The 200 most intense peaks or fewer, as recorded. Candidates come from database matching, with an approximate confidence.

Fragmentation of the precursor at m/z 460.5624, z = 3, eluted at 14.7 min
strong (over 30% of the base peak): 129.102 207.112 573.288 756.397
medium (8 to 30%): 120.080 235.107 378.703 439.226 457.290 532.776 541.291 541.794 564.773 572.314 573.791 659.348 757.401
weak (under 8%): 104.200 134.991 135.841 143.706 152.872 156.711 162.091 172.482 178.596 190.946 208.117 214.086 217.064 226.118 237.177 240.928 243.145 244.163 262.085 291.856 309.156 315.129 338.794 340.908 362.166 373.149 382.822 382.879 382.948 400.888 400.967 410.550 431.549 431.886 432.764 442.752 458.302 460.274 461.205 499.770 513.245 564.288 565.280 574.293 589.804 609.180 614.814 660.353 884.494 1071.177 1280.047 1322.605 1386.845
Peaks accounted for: y2 +PK = 244.163; y4 +GR = 457.290; y5 +D = 572.314; y6 +S = 659.348; y7 +P = 756.397; y7^2 = 378.703; y8 +K = 884.494; y8^2 = 442.752; y9^2 +N = 499.770; y10^2 +M[Oxidation] = 573.288; y11^3 +F = 431.549; b2 +SF = 235.107; y1-H2O = 129.102; y10-CH4SO^2 = 541.291; y10-H2O^2 = 564.288; y10-NH3^2 = 564.773; a2 = 207.112; int. NK = 243.145; int. M[Oxidation]N = 262.085; immonium F = 120.080; a2+i = 208.117; y11^3+i = 431.886; y10-CH4SO^2+i = 541.794; y10-NH3^2+i = 565.280; y10^2+i = 573.791; y10^2+2i = 574.293; y6+i = 660.353; y7+i = 757.401
Peptide: SFM[Oxidation]NKPSDGRPK 0.99
Formula: C58H94N18O19S
Precursor error: -0.7 ppm
Explained intensity: 74%
Source protein: NADH dehydrogenase [ubiquinone] flavoprotein 1, mitochondrial (NDUFV1, P49821)
Residues: 100-111
Species: Homo sapiens

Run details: Material from Homo sapiens was analysed. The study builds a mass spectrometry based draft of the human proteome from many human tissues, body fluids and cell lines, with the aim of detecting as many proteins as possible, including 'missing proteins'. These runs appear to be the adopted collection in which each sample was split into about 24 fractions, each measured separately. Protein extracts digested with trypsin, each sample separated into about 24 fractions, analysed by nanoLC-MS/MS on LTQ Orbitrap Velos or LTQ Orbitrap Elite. Peptide fragmentation: HCD.